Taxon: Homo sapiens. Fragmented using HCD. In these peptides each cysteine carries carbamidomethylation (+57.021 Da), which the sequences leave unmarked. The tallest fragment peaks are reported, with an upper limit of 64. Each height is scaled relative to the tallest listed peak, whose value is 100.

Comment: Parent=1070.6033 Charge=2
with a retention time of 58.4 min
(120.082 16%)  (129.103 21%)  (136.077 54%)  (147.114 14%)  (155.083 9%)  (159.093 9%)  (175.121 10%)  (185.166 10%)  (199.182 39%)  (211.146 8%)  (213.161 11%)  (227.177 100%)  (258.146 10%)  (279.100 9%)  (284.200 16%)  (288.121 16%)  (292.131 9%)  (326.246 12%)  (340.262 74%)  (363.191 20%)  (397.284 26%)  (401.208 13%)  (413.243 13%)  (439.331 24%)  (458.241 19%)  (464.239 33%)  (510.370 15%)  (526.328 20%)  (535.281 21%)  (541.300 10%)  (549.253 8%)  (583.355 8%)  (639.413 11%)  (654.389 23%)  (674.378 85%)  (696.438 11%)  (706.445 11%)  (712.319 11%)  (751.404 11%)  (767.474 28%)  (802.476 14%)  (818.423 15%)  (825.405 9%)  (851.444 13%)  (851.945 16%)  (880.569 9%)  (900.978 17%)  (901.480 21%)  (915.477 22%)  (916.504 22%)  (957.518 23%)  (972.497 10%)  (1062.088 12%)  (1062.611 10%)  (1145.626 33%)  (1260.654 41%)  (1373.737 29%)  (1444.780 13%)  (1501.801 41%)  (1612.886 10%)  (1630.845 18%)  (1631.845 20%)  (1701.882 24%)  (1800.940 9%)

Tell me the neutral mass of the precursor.
Result 2139.192 Da; calc: (m/z − 1.00728) × 2.

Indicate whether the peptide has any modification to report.
None to report.

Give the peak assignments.
147.114 y1 +K
363.191 y3 +SE
464.239 y4 +T
674.378 y6 +PI
802.476 y7 +K
1145.626 y10 +TQN
1260.654 y11 +D
1373.737 y12 +I
1444.780 y13 +A
1501.801 y14 +G
751.404 y14(2+)
1630.845 y15 +E
1701.882 y16 +A
851.444 y16(2+)
1800.940 y17 +V
900.978 y17(2+)
957.518 y18(2+) +I
227.177 b2 +II
340.262 b3 +I
439.331 b4 +V
510.370 b5 +A
639.413 b6 +E
696.438 b7 +G
767.474 b8 +A
129.103 y1-18
258.146 y2-18
199.182 a2
1062.088 parent-17(2+)
185.166 internal IV-28
211.146 internal PI
213.161 internal IV
284.200 internal IVA
326.246 internal IIV
397.284 internal IIVA
401.208 internal AIDT
413.243 internal IVAE
851.945 y16(2+) isotope
901.480 y17(2+) isotope
1631.845 y15 isotope

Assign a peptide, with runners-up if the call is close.
IIIVAEGAIDTQNKPITSEK - almost certain, 99%

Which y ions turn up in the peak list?
y1, y3, y4, y6, y7, y10, y11, y12, y13, y14, y15, y16, y17 and y18.

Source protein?
ATP-dependent 6-phosphofructokinase, platelet type (PFKP, Q01813), residues 268 to 287.

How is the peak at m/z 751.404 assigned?
That's y14(2+) at m/z 751.404, in other words the last 14 residues (GAIDTQNKPITSEK), charge 2+.

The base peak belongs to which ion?
m/z 227.177: b2, the first 2 residues (II), charge 1+.